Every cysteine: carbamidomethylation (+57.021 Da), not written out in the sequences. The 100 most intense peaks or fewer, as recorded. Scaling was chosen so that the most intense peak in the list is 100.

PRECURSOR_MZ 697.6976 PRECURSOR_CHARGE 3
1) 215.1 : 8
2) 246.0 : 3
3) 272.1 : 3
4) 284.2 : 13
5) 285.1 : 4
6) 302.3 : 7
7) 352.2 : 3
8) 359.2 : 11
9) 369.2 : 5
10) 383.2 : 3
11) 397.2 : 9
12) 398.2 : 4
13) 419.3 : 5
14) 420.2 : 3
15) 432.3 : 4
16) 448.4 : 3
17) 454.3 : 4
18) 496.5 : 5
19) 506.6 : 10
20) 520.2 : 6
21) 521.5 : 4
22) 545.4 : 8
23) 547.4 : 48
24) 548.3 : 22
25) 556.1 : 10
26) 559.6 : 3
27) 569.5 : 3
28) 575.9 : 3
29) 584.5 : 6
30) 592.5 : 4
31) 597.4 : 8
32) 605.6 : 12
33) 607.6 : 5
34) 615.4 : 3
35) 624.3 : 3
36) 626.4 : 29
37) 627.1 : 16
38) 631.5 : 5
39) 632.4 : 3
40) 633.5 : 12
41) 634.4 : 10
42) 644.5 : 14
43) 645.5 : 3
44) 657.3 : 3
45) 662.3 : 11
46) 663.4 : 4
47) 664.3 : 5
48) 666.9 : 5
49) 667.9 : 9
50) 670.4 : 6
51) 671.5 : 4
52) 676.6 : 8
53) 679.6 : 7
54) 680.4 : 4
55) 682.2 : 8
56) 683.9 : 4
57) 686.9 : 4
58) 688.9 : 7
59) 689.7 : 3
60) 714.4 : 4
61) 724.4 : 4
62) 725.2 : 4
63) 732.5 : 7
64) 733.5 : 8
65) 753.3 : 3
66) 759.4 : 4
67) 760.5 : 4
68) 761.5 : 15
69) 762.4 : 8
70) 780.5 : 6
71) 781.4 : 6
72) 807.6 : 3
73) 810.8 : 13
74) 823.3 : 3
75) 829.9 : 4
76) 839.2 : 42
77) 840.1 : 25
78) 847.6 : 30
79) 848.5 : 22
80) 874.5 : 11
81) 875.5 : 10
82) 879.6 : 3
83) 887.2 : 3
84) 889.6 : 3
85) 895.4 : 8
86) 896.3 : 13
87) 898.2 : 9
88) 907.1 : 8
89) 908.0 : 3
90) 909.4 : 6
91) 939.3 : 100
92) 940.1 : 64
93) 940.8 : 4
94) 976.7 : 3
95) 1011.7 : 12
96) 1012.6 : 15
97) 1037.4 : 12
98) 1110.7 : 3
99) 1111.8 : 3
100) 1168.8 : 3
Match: TISIGMM(+15.99)KPNKDDVIAWR
Assignment confidence: fair
Not ruled out: TISIGM(+15.99)MKPNKDDVIAWR [speculative]
The fragments leave the site open.
Measured neutral mass: 2090.071 Da
Peaks accounted for, taking the likeliest candidate:
| m/z | ion |
|---|---|
| 215.1 | b2 |
| 284.2 | b3-H2O |
| 302.3 | b3 |
| 397.2 | b4-H2O |
| 398.2 | b4-H2O iso1 |
| 432.3 | y3 |
| 454.3 | b5-H2O |
| 545.4 | y4 or b10++ |
| 597.4 | y15+++ |
| 626.4 | y5-H2O or y16+++ |
| 644.5 | y5 |
| 645.5 | y5 iso1 |
| 662.3 | y11-H2O++ |
| 759.4 | y6 |
| 810.8 | y13++ |
| 839.2 | y14++ |
| 874.5 | y7 |
| 939.3 | y16++ |

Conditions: Organism(s): Cutibacterium granulosum DSM 20700. The peptides come from proteins digested with trypsin. Instrument: Orbitrap Fusion Lumos (fragmentation by CID). Fragment tolerance: 0.5 m/z.